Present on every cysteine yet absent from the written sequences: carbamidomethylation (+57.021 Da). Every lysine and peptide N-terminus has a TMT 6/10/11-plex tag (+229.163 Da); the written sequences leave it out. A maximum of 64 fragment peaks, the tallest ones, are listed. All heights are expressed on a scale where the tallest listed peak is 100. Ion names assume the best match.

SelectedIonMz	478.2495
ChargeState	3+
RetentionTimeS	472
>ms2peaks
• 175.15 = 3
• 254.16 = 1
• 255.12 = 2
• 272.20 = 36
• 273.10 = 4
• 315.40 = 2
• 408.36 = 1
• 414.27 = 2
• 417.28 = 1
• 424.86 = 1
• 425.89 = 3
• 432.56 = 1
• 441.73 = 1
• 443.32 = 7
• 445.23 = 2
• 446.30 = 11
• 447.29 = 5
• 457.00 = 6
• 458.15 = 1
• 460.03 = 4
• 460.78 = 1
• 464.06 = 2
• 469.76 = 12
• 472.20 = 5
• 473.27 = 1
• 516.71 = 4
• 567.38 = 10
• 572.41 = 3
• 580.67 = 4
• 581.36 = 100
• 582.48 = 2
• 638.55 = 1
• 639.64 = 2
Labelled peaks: 175.15 y_1, 255.12 y_2-NH3, 272.20 y_2, 443.32 b_2, 516.71 b_9^2+, 572.41 b_10-H2O^2+, 581.36 b_10^2+
Peptide call: GRGEAASSSEPR
Est. probability: 0.99
Not ruled out: none
PTMs: only the fixed ones | Formula: C54[13C]4H98N19[15N]O22 | Bond coverage: 4 of 11 | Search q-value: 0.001 | Protein match: E3 ubiquitin-protein ligase Praja-1 (Pja1, O55176) | Stretches of unproven order: G1-R2, G3-S9

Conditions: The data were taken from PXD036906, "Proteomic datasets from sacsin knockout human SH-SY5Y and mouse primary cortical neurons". Organism: Mus musculus. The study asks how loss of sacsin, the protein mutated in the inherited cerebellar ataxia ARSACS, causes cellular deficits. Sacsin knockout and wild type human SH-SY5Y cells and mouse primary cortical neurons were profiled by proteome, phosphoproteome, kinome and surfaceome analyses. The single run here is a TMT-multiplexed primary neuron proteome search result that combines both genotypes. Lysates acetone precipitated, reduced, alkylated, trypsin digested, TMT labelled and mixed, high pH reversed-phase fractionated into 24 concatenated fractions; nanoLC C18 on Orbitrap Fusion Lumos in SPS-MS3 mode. Protease: trypsin. Fragmentation method: CID. Low-resolution MS/MS; allow 0.5 m/z on fragment masses.